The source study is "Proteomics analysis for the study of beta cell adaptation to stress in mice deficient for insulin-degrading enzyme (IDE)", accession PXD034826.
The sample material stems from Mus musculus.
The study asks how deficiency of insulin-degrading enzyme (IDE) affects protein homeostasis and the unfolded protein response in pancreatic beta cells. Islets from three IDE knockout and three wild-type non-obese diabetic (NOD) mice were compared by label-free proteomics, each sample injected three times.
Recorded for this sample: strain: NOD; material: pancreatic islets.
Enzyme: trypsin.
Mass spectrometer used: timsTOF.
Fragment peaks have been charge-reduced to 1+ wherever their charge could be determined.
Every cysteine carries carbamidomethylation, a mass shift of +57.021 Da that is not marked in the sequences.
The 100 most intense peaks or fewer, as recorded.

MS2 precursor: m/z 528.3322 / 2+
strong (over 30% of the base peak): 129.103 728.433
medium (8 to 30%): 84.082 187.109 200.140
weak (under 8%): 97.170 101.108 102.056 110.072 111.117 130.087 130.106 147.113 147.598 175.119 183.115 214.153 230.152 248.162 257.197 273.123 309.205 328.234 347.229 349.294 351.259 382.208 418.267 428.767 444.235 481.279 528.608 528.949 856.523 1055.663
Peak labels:
m/z 147.11: y1 +K
m/z 248.16: y2 +T
m/z 347.23: y3 +V
m/z 418.27: y4 +A
m/z 728.43: y8
m/z 856.52: y9 +K
m/z 428.77: y9^2
m/z 200.14: b2 +AK
m/z 328.23: b3 +K
m/z 129.10: y1-18
m/z 130.09: y1-17
m/z 230.15: y2-18
m/z 183.12: b2-17
m/z 1055.66: precursor
m/z 382.21: internal PAAAA
m/z 481.28: internal PAAAAV
m/z 84.08: imm. K-17
m/z 101.11: imm. K
m/z 130.11: y1-18 M+1
Best match: AKKPAAAAVTK 99%
Modified residues: none; Chemical formula: C47H86N14O13; Monoisotopic mass: 1054.6499 Da; Precursor error: -0.0 ppm; Explained intensity: 85%; Source protein: Histone H1.2 (H1-2, P15864); Position in protein: 158-168; Protein's organism: Mus musculus; Measured neutral mass: 1054.650 Da